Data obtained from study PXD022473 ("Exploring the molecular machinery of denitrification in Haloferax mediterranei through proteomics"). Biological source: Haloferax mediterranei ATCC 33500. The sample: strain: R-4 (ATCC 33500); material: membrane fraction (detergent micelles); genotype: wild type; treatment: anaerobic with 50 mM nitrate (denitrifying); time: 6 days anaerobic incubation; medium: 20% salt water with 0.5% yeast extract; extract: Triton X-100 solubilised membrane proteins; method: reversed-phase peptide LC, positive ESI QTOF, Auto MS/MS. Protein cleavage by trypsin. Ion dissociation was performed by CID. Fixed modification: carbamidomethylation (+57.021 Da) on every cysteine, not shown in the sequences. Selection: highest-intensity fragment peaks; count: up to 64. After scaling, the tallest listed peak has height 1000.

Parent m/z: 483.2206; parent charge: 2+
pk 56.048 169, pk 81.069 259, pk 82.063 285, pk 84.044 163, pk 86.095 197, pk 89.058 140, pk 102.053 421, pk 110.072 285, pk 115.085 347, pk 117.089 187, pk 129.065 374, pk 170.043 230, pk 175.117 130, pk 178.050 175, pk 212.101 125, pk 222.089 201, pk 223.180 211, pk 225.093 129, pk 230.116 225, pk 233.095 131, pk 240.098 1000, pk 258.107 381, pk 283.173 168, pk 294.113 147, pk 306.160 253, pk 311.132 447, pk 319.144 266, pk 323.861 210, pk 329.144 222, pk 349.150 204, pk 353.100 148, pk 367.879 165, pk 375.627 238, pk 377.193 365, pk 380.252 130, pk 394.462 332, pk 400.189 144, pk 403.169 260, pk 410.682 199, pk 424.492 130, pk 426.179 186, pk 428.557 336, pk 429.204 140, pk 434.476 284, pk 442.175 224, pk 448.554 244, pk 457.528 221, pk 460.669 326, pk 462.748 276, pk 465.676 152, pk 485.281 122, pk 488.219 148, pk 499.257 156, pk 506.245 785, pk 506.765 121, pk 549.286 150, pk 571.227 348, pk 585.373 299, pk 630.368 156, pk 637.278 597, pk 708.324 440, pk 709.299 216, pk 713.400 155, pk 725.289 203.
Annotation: 175.12 = y(1) +R, 306.16 = y(2) +M, 377.19 = y(3) +A, 506.25 = y(4) +E, 637.28 = y(5) +M, 319.14 = y(5)²⁺, 708.32 = y(6) +A, 258.11 = b(2) +EQ, 329.14 = b(3) +A, 488.22 = y(4)-H2O, 240.10 = b(2)-H2O, 311.13 = b(3)-H2O, 442.18 = b(4)-H2O, 571.23 = b(5)-H2O, 102.05 = a(1), 230.12 = a(2), 84.04 = E-H2O immonium
Top hit: EQAMEAMR
Reliability: 0.90
Competing matches: none
PTMs: none
Chemical formula: C37H64N12O14S2
Precursor mass error: +16.6 ppm
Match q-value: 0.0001
Protein match: Anthranilate phosphoribosyltransferase (trpD, I3R6V5)
Measured neutral mass: 964.427 Da
Residues the ladder does not order: E1-Q2